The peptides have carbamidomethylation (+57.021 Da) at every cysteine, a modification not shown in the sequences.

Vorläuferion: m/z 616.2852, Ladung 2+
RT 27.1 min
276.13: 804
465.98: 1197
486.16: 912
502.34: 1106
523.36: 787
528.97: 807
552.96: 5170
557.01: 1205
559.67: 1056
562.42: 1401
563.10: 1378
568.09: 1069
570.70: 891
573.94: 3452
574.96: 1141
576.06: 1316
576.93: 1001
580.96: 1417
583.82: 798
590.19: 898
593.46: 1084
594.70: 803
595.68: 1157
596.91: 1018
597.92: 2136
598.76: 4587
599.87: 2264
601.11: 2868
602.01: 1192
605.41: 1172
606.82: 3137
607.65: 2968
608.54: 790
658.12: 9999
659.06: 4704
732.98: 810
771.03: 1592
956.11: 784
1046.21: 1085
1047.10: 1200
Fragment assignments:
m/z 601.11: y5
m/z 658.12: y6
m/z 465.98: y8++
m/z 1046.21: y9
m/z 523.36: y9++
m/z 573.94: b5
m/z 956.11: b9
m/z 557.01: b5-NH3
m/z 606.82: precursor-H2O++
m/z 574.96: b5 isotope
m/z 602.01: y5 isotope
m/z 659.06: y6 isotope
Candidates: {"ANDCIGPEVEK": 0.99}
Precursor error: +0.6 ppm | Matched intensity: 43% | Precursor neutral mass: 1230.556 Da

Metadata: The proteins underwent trypsin digestion. Dissociation method: CID. Fragment tolerance: 0.5 m/z.